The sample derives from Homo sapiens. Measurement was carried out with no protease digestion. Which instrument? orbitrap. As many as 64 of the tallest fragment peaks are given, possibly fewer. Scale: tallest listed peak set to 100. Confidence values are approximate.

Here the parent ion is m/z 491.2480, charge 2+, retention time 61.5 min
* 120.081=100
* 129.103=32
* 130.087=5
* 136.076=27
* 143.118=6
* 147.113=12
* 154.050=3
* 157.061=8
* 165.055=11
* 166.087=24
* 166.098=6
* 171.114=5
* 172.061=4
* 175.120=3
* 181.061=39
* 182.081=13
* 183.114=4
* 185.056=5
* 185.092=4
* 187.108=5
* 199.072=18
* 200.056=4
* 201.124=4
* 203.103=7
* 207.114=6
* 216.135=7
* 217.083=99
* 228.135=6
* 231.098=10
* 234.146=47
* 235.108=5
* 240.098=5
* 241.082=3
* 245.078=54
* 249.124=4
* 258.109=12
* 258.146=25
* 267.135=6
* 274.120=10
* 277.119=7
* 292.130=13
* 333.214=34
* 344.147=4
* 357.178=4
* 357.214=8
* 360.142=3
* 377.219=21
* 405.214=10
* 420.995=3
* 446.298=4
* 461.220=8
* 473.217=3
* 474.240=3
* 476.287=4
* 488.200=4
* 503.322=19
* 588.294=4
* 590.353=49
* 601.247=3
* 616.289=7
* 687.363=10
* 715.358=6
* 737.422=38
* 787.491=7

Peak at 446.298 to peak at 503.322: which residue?
The gap comes to 57.024. The residue that fits is glycine (G), residue mass 57.021.

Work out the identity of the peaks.
imm F = 120.081 | a2 = 217.083 | b2 = 245.078 | y6 = 590.353 | y2 = 234.146 | y7 = 737.422 | y3 = 333.214 | y1-H2O = 129.103 | internal SGI = 258.146 | y5 = 503.322 | internal FSG = 292.130 | y1 = 147.113 | internal FSG-H2O = 274.120 | internal FSGI = 405.214 | internal SGIV = 357.214 | y2-H2O = 216.135 | internal EF = 277.119 | internal FS-CO = 207.114 | internal GI-CO = 143.118 | internal FS = 235.108 | internal VS = 187.108 | y1-NH3 = 130.087 | internal GI = 171.114 | internal EF-CO = 249.124 | y4 = 446.298

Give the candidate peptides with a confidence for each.
1. DEFSGIVSK	0.99

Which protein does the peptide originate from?
Stonin-2 (STON2, Q8WXE9), residues 577 to 585.